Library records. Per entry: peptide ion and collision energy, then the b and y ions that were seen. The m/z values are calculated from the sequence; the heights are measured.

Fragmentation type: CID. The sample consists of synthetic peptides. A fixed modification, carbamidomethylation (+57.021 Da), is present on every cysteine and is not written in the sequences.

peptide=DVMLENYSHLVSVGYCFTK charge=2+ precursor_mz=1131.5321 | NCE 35
• 346.143 40 (b3)
• 395.229 30 (y3)
• 459.227 30 (b4)
• 555.260 130 (y4)
• 588.270 30 (b5)
• 601.779 20 (b10++)
• 651.313 20 (b11++)
• 702.313 20 (b6)
• 718.323 60 (y5)
• 744.364 10 (b13++)
• 775.344 779 (y6)
• 837.901 60 (y14++)
• 854.406 20 (b15++)
• 865.376 100 (b7)
• 874.413 210 (y7)
• 902.422 70 (y15++)
• 934.421 30 (b16++)
• 952.408 60 (b8)
• 958.964 150 (y16++)
• 961.445 999 (y8)
• 1024.484 230 (y17++)
• 1058.479 10 (b18++)
• 1060.513 480 (y9)
• 1074.019 210 (y18++)
• 1089.467 160 (b9)
• 1173.597 270 (y10)
• 1202.551 420 (b10)
• 1301.620 829 (b11)
• 1310.656 240 (y11)
• 1388.651 110 (b12)
• 1397.688 340 (y12)
• 1487.720 210 (b13)
• 1544.741 80 (b14)
• 1560.752 150 (y13)
• 1674.794 110 (y14)
• 1707.805 90 (b15)
• 1803.837 60 (y15)
• 1867.835 40 (b16)
• 1916.921 10 (y16)

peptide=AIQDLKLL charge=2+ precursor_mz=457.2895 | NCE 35
• 132.102 40 (y1)
• 185.128 260 (b2)
• 243.686 20 (y4++)
• 245.186 230 (y2)
• 313.187 190 (b3)
• 335.200 10 (b6++)
• 365.229 999 (y6++)
• 373.281 150 (y3)
• 391.742 100 (b7++)
• 421.771 60 (y7++)
• 428.214 70 (b4)
• 486.365 90 (y4)
• 541.298 210 (b5)
• 601.392 440 (y5)
• 669.393 180 (b6)
• 729.451 789 (y6)
• 782.477 440 (b7)

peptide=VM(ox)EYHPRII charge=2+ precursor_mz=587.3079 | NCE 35
• 247.111 80 (b2)
• 249.674 10 (y4++)
• 318.203 10 (y5++)
• 376.154 100 (b3)
• 399.735 30 (y6++)
• 401.287 50 (y3)
• 464.256 50 (y7++)
• 465.219 190 (b7++)
• 498.340 999 (y4)
• 521.761 180 (b8++)
• 537.774 240 (y8++)
• 539.217 90 (b4)
• 635.399 290 (y5)
• 676.276 480 (b5)
• 773.329 10 (b6)
• 798.462 150 (y6)
• 927.505 260 (y7)
• 929.430 20 (b7)

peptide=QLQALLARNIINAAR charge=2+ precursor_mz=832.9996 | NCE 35
• 317.193 166 (y3)
• 370.208 250 (b3)
• 431.236 250 (y4)
• 441.246 250 (b4)
• 544.320 333 (y5)
• 554.330 166 (b5)
• 556.338 166 (y10++)
• 561.343 83 (b10++)
• 612.880 83 (y11++)
• 648.399 333 (y12++)
• 657.404 416 (y6)
• 667.414 250 (b6)
• 710.425 166 (b13++)
• 712.428 333 (y13++)
• 738.451 83 (b7)
• 768.970 83 (y14++)
• 771.447 833 (y7)
• 894.552 250 (b8)
• 1008.595 250 (b9)
• 1121.679 500 (b10)
• 1234.763 583 (b11)
• 1348.806 166 (b12)
• 1419.843 166 (b13)
• 1490.880 999 (b14)

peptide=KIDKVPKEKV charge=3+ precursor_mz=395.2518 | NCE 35
• 242.186 36 (b2)
• 292.692 143 (b5++)
• 300.689 820 (y5++)
• 341.218 71 (b6++)
• 350.224 321 (y6++)
• 357.213 250 (b3)
• 375.224 71 (y3)
• 414.271 606 (y7++)
• 469.787 143 (b8++)
• 471.785 571 (y8++)
• 485.308 143 (b4)
• 503.319 36 (y4)
• 528.327 999 (y9++)
• 533.835 428 (b9++)
• 584.377 143 (b5)
• 600.372 606 (y5)
• 699.440 36 (y6)

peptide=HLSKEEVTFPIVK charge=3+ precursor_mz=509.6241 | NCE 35
• 147.113 40 (y1)
• 228.663 50 (y4++)
• 233.642 30 (b4++)
• 246.181 140 (y2)
• 251.150 390 (b2)
• 298.164 150 (b5++)
• 302.197 40 (y5++)
• 338.182 70 (b3)
• 352.721 30 (y6++)
• 359.265 50 (y3)
• 362.685 160 (b6++)
• 402.255 20 (y7++)
• 412.219 450 (b7++)
• 456.318 450 (y4)
• 462.743 110 (b8++)
• 466.277 170 (b4)
• 536.277 270 (b9++)
• 584.803 110 (b10++)
• 595.320 120 (b5)
• 603.386 390 (y5)
• 638.861 370 (y11++)
• 641.346 240 (b11++)
• 690.880 220 (b12++)
• 695.403 659 (y12++)
• 704.434 999 (y6)
• 724.362 70 (b6)
• 803.503 340 (y7)
• 823.431 70 (b7)
• 924.479 20 (b8)
• 932.545 100 (y8)
• 1061.588 70 (y9)
• 1071.547 60 (b9)

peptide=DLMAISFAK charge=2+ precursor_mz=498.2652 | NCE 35
• 147.113 10 (y1)
• 218.150 20 (y2)
• 226.629 10 (y4++)
• 229.118 420 (b2)
• 360.159 310 (b3)
• 365.218 120 (y3)
• 384.210 230 (y7++)
• 431.196 340 (b4)
• 440.752 40 (y8++)
• 452.250 420 (y4)
• 544.280 250 (b5)
• 565.334 430 (y5)
• 631.312 90 (b6)
• 636.372 809 (y6)
• 767.412 999 (y7)
• 778.380 10 (b7)
• 849.417 50 (b8)

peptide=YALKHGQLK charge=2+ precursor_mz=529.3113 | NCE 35
• 235.108 260 (b2)
• 260.197 80 (y2)
• 291.672 20 (y5++)
• 307.176 10 (b5++)
• 348.192 150 (b3)
• 355.719 30 (y6++)
• 388.255 30 (y3)
• 399.716 20 (b7++)
• 412.261 509 (y7++)
• 445.277 290 (y4)
• 447.780 330 (y8++)
• 456.259 150 (b8++)
• 476.287 130 (b4)
• 582.336 999 (y5)
• 613.346 30 (b5)
• 670.367 50 (b6)
• 710.431 330 (y6)
• 798.426 170 (b7)
• 823.515 220 (y7)
• 894.552 40 (y8)
• 911.510 300 (b8)

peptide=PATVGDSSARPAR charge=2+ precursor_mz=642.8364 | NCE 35
• 270.145 130 (b3)
• 329.193 10 (y6++)
• 343.209 320 (y3)
• 369.213 50 (b4)
• 372.709 789 (y7++)
• 426.235 30 (b5)
• 430.223 40 (y8++)
• 458.733 40 (y9++)
• 499.310 50 (y4)
• 508.268 110 (y10++)
• 541.262 649 (b6)
• 555.781 40 (b12++)
• 558.791 270 (y11++)
• 570.347 80 (y5)
• 594.310 160 (y12++)
• 628.294 130 (b7)
• 657.379 30 (y6)
• 715.326 10 (b8)
• 744.411 999 (y7)
• 859.438 50 (y8)
• 916.460 100 (y9)
• 942.464 350 (b10)
• 1015.528 30 (y10)
• 1110.554 210 (b12)
• 1116.576 20 (y11)

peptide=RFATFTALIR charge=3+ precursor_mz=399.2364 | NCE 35
• 175.119 749 (y1)
• 236.666 250 (y4++)
• 287.190 874 (y5++)
• 288.203 874 (y2)
• 360.724 125 (y6++)
• 362.692 999 (b6++)
• 375.214 874 (b3)
• 401.287 375 (y3)
• 446.766 125 (y8++)
• 454.753 999 (b8++)
• 472.324 999 (y4)
• 476.262 375 (b4)
• 511.295 125 (b9++)
• 573.372 375 (y5)
• 623.330 624 (b5)
• 724.378 250 (b6)

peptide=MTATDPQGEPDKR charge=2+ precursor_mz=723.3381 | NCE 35
• 233.095 20 (b2)
• 303.214 270 (y2)
• 304.133 50 (b3)
• 405.180 20 (b4)
• 463.738 190 (y8++)
• 515.294 160 (y4)
• 520.207 280 (b5)
• 521.252 70 (y9++)
• 571.775 30 (y10++)
• 607.294 90 (y11++)
• 644.336 30 (y5)
• 657.818 50 (y12++)
• 701.358 140 (y6)
• 745.319 10 (b7)
• 829.416 10 (y7)
• 926.469 999 (y8)
• 931.383 120 (b9)
• 1041.496 60 (y9)
• 1142.544 30 (y10)
• 1143.462 150 (b11)
• 1213.581 20 (y11)
• 1271.557 10 (b12)

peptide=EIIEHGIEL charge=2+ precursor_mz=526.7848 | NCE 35
• 243.134 999 (b2)
• 261.145 474 (y2)
• 311.663 13 (b5++)
• 340.174 77 (b6++)
• 356.218 38 (b3)
• 374.229 295 (y3)
• 396.716 64 (b7++)
• 405.721 179 (y7++)
• 431.250 90 (y4)
• 461.237 525 (b8++)
• 485.261 51 (b4)
• 568.309 77 (y5)
• 622.320 13 (b5)
• 679.341 128 (b6)
• 697.352 243 (y6)
• 792.425 717 (b7)
• 810.436 487 (y7)
• 921.468 320 (b8)
• 923.520 13 (y8)

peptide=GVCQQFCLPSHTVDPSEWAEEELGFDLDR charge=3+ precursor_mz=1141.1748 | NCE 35
• 361.677 10 (y6++)
• 403.230 80 (y3)
• 482.740 10 (y8++)
• 518.257 190 (y4)
• 547.262 30 (y9++)
• 573.245 30 (b5)
• 611.783 30 (y10++)
• 647.302 20 (y11++)
• 665.325 180 (y5)
• 708.313 20 (b12++)
• 720.313 40 (b6)
• 722.347 709 (y6)
• 740.341 60 (y12++)
• 757.848 120 (b13++)
• 804.862 40 (y13++)
• 815.361 150 (b14++)
• 835.431 380 (y7)
• 848.378 40 (y14++)
• 863.887 40 (b15++)
• 880.344 90 (b7)
• 896.905 729 (y15++)
• 907.403 80 (b16++)
• 954.418 50 (y16++)
• 964.473 250 (y8)
• 971.925 210 (b17++)
• 993.428 270 (b8)
• 1003.953 40 (y17++)
• 1054.476 80 (y18++)
• 1064.964 240 (b18++)
• 1090.481 40 (b9)
• 1093.516 290 (y9)
• 1100.483 350 (b19++)
• 1123.006 380 (y19++)
• 1165.004 80 (b20++)
• 1166.522 60 (y20++)
• 1177.513 30 (b10)
• 1215.048 999 (y21++)
• 1222.559 400 (y10)
• 1229.526 100 (b21++)
• 1271.590 210 (y22++)
• 1293.596 410 (y11)
• 1314.572 60 (b11)
• 1350.589 609 (b23++)
• 1351.606 490 (y23++)
• 1379.100 180 (b24++)
• 1415.620 30 (b12)
• 1425.140 380 (y24++)
• 1452.634 310 (b25++)
• 1479.675 300 (y12)
• 1489.169 100 (y25++)
• 1510.147 40 (b26++)
• 1514.688 160 (b13)
• 1553.198 50 (y26++)
• 1566.689 120 (b27++)
• 1608.718 60 (y13)
• 1624.203 200 (b28++)
• 1629.715 450 (b14)
• 1633.214 80 (y27++)
• 1695.750 30 (y14)
• 1792.802 240 (y15)
• 1907.829 80 (y16)